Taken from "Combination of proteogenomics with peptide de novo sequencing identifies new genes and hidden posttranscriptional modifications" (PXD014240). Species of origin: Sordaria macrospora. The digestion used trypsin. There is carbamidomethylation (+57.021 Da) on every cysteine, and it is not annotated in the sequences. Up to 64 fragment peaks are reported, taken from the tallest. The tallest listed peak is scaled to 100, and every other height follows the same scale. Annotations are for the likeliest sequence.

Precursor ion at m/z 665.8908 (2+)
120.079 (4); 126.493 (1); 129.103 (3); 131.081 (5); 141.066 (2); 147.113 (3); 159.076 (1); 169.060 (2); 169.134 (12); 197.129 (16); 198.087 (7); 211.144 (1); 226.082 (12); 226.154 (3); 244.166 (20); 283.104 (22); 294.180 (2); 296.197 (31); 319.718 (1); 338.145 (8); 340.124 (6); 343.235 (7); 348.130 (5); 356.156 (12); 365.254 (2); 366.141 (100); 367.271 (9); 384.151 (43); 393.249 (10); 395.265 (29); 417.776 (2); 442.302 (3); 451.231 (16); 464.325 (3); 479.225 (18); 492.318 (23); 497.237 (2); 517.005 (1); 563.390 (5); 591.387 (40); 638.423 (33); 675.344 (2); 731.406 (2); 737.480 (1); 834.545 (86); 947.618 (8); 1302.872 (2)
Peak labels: {"147.11": "y1 +K", "244.17": "y2 +P", "343.24": "y3 +V", "442.30": "y4 +V", "638.42": "y6 +PV", "834.55": "y8 +PV", "417.78": "y8++", "169.06": "b2 +AN[-17.0265]", "226.08": "b3 +G", "283.10": "b4 +G", "384.15": "b5 +T", "497.24": "b6 +L", "129.10": "y1-H2O", "226.15": "y2-H2O", "366.14": "b5-H2O", "479.23": "b6-H2O", "675.34": "b8-H2O", "141.07": "a2", "198.09": "a3", "356.16": "a5", "131.08": "internal GT-CO", "159.08": "internal GT", "169.13": "internal PV-CO", "197.13": "internal PV", "211.14": "internal LP", "294.18": "internal PVP", "296.20": "internal VPV", "393.25": "internal PVPV", "395.27": "internal VPVV", "492.32": "internal PVPVV", "591.39": "internal PVPVVV"}
Top candidate: AN[-17.0265]GGTLPVPVVVPK (70%)
Measured neutral mass: 1329.767 Da